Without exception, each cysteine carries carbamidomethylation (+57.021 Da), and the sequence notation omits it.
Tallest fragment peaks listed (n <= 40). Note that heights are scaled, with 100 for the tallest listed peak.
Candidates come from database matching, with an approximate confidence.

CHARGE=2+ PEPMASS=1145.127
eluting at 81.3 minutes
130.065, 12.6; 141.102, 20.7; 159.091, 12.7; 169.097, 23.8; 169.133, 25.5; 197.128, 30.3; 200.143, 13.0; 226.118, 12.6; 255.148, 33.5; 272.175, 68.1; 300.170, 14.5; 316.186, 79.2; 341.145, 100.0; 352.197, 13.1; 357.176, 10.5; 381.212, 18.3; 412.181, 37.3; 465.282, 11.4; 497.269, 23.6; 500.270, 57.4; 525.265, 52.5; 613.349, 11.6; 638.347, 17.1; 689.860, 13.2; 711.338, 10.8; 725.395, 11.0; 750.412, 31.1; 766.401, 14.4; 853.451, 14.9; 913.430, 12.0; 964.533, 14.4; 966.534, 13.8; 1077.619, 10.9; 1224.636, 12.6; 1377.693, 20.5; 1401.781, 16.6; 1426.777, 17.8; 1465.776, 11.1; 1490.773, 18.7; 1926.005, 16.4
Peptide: WLPAGDALLQM[Oxidation]ITIHLPSPVT
P(correct): 90%
Mods: oxidation on M11; Formula: C106H169N25O29S; Matched intensity: 62%; Bonds covered: 10 of 20; Protein match: Elongation factor 2 (EEF2, P13639); Protein positions: 343-363; Measured neutral mass: 2288.239 Da
Interpreted peaks:
130.065, 12.6 n/a; 141.102, 20.7 n/a; 159.091, 12.7 W immonium; 169.097, 23.8 n/a; 169.133, 25.5 n/a; 197.128, 30.3 n/a; 200.143, 13.0 n/a; 226.118, 12.6 internal-PAG; 255.148, 33.5 n/a; 272.175, 68.1 a2; 300.170, 14.5 b2; 316.186, 79.2 y3; 341.145, 100.0 internal-PAGD; 352.197, 13.1 internal-TIH; 357.176, 10.5 internal-GDAL; 381.212, 18.3 internal-PSPV; 412.181, 37.3 internal-PAGDA; 465.282, 11.4 internal-ITIH; 497.269, 23.6 n/a; 500.270, 57.4 y5; 525.265, 52.5 internal-PAGDAL; 613.349, 11.6 y6; 638.347, 17.1 n/a; 689.860, 13.2 n/a; 711.338, 10.8 b7; 725.395, 11.0 n/a; 750.412, 31.1 y7; 766.401, 14.4 n/a; 853.451, 14.9 n/a; 913.430, 12.0 n/a; 964.533, 14.4 y9; 966.534, 13.8 n/a; 1077.619, 10.9 y10; 1224.636, 12.6 y11; 1377.693, 20.5 n/a; 1401.781, 16.6 n/a; 1426.777, 17.8 n/a; 1465.776, 11.1 y13; 1490.773, 18.7 n/a; 1926.005, 16.4 n/a

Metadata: The sample comes from Homo sapiens. Conditions of this sample: clinical group: histologically normal; time: adult; material: B cells; extract: basic reversed-phase peptide fractionation; method: basic reversed-phase fractionation, LTQ Orbitrap Elite; fraction: 18. Fragmented by HCD.